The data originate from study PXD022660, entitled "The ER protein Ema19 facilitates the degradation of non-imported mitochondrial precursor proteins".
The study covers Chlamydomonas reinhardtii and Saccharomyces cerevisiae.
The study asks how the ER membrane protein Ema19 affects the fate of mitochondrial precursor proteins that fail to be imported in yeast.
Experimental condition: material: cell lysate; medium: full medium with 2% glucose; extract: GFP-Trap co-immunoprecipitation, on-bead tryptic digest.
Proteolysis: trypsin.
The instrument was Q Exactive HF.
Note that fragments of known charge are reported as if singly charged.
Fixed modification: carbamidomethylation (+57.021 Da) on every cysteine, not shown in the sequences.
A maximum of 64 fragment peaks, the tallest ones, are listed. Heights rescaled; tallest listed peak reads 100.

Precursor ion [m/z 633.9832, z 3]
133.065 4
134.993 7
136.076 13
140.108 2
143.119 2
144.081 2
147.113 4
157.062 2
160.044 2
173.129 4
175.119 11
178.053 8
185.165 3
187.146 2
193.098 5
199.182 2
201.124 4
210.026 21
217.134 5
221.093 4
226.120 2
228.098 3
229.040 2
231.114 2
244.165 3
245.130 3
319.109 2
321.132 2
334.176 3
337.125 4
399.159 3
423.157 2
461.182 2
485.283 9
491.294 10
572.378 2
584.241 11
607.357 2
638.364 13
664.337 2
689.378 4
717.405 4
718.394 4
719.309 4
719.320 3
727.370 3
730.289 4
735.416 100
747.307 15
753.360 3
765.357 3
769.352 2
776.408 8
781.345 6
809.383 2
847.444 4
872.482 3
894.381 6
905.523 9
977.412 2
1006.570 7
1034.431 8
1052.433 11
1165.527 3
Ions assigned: y1 +R (175.119), y4 +TSK (491.294), y5 +F (638.364), y6 +P (735.416), y8 +GL (905.523), y9 +T (1006.570), b4 (399.159), b6 +NA (584.241), b7 +Y (747.307), b8 +F (894.381), b11 +TGL (1165.527), y6-H2O (717.405), y6-NH3 (718.394), b2-H2O (157.062), b9-H2O (977.412), b10-H2O (1034.431), a7 (719.309), internal-PF-CO (217.134), internal-PF (245.130), immonium Y (136.076)
Leading candidate: SSHSNAYFTGLPFTSKR 0.99
Formula: C85H126N24O26
Monoisotopic mass: 1898.9275 Da
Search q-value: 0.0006
Protein match: CAAX prenyl protease 1 (STE24, P47154)
Position in protein: 259-275
Species: Saccharomyces cerevisiae
Neutral mass: 1898.928 Da
Order taken from the database: S1-S4, N5-A6, G10-L11, T14-K16